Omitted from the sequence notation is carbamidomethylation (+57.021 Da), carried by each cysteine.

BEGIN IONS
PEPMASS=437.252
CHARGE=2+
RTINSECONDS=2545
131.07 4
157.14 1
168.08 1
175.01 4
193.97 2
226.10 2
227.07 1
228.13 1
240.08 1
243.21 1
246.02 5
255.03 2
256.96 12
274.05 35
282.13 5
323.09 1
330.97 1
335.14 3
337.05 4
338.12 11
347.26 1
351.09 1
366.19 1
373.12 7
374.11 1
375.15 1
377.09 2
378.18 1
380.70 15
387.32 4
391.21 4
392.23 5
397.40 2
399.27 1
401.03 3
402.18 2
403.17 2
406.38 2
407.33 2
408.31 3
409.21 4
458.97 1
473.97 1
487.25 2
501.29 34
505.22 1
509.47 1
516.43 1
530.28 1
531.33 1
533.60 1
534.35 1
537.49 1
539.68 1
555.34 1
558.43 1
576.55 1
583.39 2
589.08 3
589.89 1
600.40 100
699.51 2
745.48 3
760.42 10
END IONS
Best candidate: LCVNLVR
Posterior probability: 50%
Other candidates: LCVNIVR (confidence 50%)
These differ only by I and L, which have the same mass.
Observed mass: 872.489 Da
Assigned peaks, taking the likeliest candidate: 175.01 y1, 246.02 a2, 274.05 b2, 373.12 b3, 374.11 b3 iso1, 380.70 y6^2, 387.32 y3, 501.29 y4, 600.40 y5, 760.42 y6

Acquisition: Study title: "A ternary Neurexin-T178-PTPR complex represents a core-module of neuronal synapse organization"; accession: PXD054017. Species in the dataset: Mus musculus and Rattus norvegicus. Recorded for this sample: material: brain membrane fraction; genotype: HA-CBLN1 knock-in; treatment: affinity purification with anti-HA-CBLN1; method: Orbitrap Elite, CID top10. The peptides come from proteins digested with trypsin. Fragment tolerance: 0.5 m/z.